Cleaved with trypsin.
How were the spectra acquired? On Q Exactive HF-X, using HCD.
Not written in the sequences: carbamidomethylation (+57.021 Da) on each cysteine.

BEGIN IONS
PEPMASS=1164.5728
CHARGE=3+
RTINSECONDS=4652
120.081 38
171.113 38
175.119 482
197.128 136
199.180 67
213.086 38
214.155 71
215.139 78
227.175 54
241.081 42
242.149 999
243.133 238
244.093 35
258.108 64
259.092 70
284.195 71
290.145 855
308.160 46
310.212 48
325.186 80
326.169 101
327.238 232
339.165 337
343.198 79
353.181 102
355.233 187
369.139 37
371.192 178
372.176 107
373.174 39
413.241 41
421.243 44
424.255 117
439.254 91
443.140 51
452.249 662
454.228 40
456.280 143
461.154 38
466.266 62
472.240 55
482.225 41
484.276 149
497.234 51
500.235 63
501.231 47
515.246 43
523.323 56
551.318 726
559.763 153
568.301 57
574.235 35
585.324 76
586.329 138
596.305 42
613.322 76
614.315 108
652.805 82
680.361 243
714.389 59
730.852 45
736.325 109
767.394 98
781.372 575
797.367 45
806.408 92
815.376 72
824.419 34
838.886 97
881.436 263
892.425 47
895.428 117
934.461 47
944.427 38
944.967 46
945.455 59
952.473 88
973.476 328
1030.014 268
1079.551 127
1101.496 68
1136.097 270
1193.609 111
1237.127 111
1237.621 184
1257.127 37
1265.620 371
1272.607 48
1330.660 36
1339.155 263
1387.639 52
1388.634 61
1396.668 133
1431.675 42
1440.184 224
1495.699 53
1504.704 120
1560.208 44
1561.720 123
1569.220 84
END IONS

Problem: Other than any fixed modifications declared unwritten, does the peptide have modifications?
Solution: Nope.

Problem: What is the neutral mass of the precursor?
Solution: 3490.697 Da [(m/z − 1.00728) × 3].

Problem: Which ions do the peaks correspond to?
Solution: 175.12 (y1) | 290.15 (y2) | 736.33 (y6) | 892.43 (y7) | 559.76 (y9++) | 652.81 (y10++) | 730.85 (y12++) | 1561.72 (y13) | 781.37 (y13++) | 838.89 (y14++) | 895.43 (y15++) | 944.97 (y16++) | 973.48 (y17++) | 1030.01 (y18++) | 1079.55 (y19++) | 1136.10 (y20++) | 1193.61 (y21++) | 1237.13 (y22++) | 1265.62 (y23++) | 1339.16 (y24++) | 1396.67 (y25++) | 1440.18 (y26++) | 1504.70 (y27++) | 1569.22 (y28++) | 242.15 (b3) | 355.23 (b4) | 484.28 (b5) | 613.32 (b6) | 815.38 (b8) | 1101.50 (y9-NH3) | 1257.13 (y23-NH3++) | 1330.66 (y24-NH3++) | 1431.68 (y26-NH3++) | 1495.70 (y27-H2O++) | 1560.21 (y28-H2O++) | 466.27 (b5-H2O) | 797.37 (b8-H2O) | 944.43 (b9-H2O) | 214.16 (a3) | 327.24 (a4) | 456.28 (a5) | 585.32 (a6) | 171.11 (internal GL) | 199.18 (internal LL-CO) | 215.14 (internal LE-CO) | 227.18 (internal LL) | 241.08 (internal EE-H2O) | 243.13 (internal LE) | 259.09 (internal EE) | 284.20 (internal GLL) | 372.18 (internal LEE) | 373.17 (internal GSDL) | 413.24 (internal GLLE) | 461.15 (internal EESD) | 120.08 (Imm-F) | 1237.62 (y22++ M+1)

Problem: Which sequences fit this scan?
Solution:
  AGLLEESDFGSDLVIGVIDTGVWPERPSFDDR (firm, 99%)

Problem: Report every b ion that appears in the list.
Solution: b3, b4, b5, b6 and b8.

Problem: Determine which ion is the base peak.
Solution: Peak at m/z 242.149, assigned b3: the first 3 residues (AGL), charge 1+.